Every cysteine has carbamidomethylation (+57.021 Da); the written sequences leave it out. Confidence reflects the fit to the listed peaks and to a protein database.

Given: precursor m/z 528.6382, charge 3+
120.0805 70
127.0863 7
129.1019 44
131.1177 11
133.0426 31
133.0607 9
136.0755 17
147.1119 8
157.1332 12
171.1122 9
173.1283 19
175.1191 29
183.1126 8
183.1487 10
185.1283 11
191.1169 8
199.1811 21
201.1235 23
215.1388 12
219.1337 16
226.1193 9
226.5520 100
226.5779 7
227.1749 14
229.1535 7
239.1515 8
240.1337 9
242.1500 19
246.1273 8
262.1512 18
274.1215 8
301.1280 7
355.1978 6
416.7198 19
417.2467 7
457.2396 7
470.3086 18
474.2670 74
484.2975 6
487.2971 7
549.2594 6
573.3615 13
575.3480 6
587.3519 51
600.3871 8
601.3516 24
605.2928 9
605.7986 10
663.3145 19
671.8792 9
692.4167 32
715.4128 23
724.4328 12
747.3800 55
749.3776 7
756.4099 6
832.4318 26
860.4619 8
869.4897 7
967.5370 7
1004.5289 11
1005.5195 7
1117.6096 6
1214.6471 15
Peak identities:
  175.1191 y1 +R
  417.2467 y3 +LE
  474.2670 y4 +G
  587.3519 y5 +L
  747.3800 y6 +C
  860.4619 y7 +I
  1004.5289 y9 +GS
  1117.6096 y10 +L
  1214.6471 y11 +P
  671.8792 y12(2+) +K
  242.1500 b2 +IQ
  724.4328 b7
  457.2396 y4-NH3
  355.1978 internal PLGS
  133.0426 imm(C(cam))
Candidates, best first:
- IQKPLGSICLGLER: very strong
Modifications: only the fixed ones | Calculated mass: 1582.8865 Da | Cleavages seen: 10 of 13 | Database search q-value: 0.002 | Protein match: Major Facilitator Superfamily protein (CBS1_07285, A0ABX5QSR6) | Measured neutral mass: 1582.893 Da | Order not fixed by the main ion series: I1-Q2, G6-S7, L12-E13

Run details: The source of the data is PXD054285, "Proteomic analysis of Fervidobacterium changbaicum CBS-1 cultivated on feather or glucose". The sample was obtained from Fervidobacterium changbaicum. The peptides result from digestion with trypsin. Run on Orbitrap Exploris 480.